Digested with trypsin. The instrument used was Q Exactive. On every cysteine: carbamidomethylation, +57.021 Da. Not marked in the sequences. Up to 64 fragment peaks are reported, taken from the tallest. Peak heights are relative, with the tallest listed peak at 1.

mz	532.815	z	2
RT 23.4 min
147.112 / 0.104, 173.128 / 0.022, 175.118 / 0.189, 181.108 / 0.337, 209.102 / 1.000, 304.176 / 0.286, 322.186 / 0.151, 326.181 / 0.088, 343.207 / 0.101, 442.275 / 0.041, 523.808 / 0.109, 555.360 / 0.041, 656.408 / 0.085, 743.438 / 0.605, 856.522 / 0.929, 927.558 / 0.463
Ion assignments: 175.118 y1+ +R, 343.207 y3+ +PA, 442.275 y4+ +V, 555.360 y5+ +I, 656.408 y6+ +T, 743.438 y7+ +S, 856.522 y8+ +I, 927.558 y9+ +A, 209.102 b2+ +HA, 322.186 b3+ +I, 326.181 y3-NH3+, 304.176 b3-H2O+, 181.108 a2+, 523.808 parent-H2O++
Putative peptide: HAISTIVPAR (99%)
Modified residues: none
Formula: C47H81N15O13
Theoretical neutral mass: 1063.6138 Da
Explained intensity: 97%
Bonds covered: 8 of 9
Neutral mass: 1063.615 Da
Order not fixed by the main ion series: P8-A9